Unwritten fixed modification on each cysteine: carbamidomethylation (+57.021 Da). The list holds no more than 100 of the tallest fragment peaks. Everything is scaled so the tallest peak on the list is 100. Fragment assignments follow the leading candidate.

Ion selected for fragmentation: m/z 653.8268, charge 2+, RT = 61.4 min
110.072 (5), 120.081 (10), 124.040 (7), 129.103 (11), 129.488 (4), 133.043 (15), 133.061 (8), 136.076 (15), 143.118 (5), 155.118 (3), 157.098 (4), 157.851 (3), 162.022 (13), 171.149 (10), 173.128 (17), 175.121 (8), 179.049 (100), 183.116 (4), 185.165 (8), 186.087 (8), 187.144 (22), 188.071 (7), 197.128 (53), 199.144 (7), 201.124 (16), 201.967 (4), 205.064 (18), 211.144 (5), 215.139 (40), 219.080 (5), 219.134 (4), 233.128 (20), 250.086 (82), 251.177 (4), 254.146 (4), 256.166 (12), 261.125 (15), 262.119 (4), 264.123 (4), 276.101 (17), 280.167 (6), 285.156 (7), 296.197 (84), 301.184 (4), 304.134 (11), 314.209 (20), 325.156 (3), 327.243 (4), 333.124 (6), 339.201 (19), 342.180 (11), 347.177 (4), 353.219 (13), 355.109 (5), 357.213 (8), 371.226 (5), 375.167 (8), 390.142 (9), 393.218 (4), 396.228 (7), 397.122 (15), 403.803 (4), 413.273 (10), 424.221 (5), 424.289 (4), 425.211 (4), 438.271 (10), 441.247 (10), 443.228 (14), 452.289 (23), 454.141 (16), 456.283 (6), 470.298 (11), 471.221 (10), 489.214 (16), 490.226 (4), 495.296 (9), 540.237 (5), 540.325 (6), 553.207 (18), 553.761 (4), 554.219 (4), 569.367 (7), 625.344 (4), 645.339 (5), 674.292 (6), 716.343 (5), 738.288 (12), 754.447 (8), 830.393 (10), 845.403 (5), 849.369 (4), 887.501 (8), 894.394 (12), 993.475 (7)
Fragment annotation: 179.049 [y1]; 250.086 [y2]; 397.122 [y3]; 454.141 [y4]; 553.207 [y5]; 738.288 [y7]; 215.139 [b2]; 314.209 [b3]; 413.273 [b4]; 470.298 [b5]; 569.367 [b6]; 754.447 [b8]; 333.124 [y3-CH4SO]; 390.142 [y4-CH4SO]; 489.214 [y5-CH4SO]; 674.292 [y7-CH4SO]; 197.128 [b2-H2O]; 296.197 [b3-H2O]; 452.289 [b5-H2O]; 187.144 [a2]; 129.103 [internal-VG-CO]; 157.098 [internal-VG]; 171.149 [internal-VV-CO]; 173.128 [internal-TV-CO]; 186.087 [internal-GQ]; 199.144 [internal-VV]; 201.124 [internal-TV]; 205.064 [internal-GM[Oxidation]]; 219.080 [internal-M[Oxidation]A]; 256.166 [internal-VVG]; 276.101 [internal-GM[Oxidation]A]; 285.156 [internal-VGQ]; 304.134 [internal-VGM[Oxidation]]; 342.180 [internal-GVGQ]; 357.213 [internal-TVVG]; 133.043 [immonium C(cam)]
Best hit: ITVVGVGQVGM[Oxidation]AC - 99%
Monoisotopic mass: 1305.6421 Da | Precursor error: -2.3 ppm | Matched intensity: 64% | Cleavages seen: 10 of 12 | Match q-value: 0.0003 | Source protein: L-lactate dehydrogenase B chain (LDHB, P07195) | Peptide ends: one end was not made by the enzyme

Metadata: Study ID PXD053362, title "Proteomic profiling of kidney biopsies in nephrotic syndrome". Sample source (organism): Homo sapiens. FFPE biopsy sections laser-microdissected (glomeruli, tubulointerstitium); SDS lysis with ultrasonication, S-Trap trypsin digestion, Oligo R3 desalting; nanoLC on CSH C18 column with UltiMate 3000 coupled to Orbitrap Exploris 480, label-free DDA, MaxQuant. Experimental condition: material: laser-microdissected kidney biopsy tissue (FFPE); clinical group: idiopathic nephrotic syndrome. Cleaved with trypsin. MS instrument: Orbitrap Exploris 480 | fragmentation: HCD.